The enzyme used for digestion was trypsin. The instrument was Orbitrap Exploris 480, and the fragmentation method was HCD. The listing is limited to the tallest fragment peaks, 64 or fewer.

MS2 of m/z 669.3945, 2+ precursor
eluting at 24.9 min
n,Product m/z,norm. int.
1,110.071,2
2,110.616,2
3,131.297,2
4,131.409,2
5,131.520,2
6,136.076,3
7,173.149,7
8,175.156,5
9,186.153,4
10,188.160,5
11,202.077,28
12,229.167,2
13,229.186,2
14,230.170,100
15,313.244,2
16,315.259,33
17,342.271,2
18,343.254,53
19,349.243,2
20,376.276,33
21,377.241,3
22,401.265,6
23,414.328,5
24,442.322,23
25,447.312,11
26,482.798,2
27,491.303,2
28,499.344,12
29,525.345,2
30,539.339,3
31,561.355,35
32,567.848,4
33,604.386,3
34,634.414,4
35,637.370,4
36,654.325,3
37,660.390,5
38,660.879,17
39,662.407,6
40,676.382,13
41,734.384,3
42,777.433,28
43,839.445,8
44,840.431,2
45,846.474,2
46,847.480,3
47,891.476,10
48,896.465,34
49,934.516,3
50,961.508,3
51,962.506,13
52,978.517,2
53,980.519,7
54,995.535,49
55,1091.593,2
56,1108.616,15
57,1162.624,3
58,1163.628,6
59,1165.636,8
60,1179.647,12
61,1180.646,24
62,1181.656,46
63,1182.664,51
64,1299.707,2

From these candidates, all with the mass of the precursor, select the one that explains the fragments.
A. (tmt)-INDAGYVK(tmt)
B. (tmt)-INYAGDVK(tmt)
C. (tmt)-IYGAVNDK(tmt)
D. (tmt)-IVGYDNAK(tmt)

Option D, (tmt)-IVGYDNAK(tmt). The b and y ions that match come to 4 for A, 4 for B, 6 for C and 14 for D.

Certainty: 99%
Fragment annotation:
* 136.076 = Imm-Y
* 230.170 = tag ion
* 315.259 = a1
* 343.254 = b1
* 376.276 = y1
* 414.328 = a2
* 442.322 = b2
* 447.312 = y2
* 499.344 = b3
* 561.355 = y3
* 634.414 = a4
* 660.390 = p-H2O(2+)
* 660.879 = p-NH3(2+)
* 662.407 = b4
* 676.382 = y4
* 777.433 = b5
* 839.445 = y5
* 891.476 = b6
* 896.465 = y6
* 934.516 = a7
* 962.506 = b7
* 978.517 = y7-NH3
* 995.535 = y7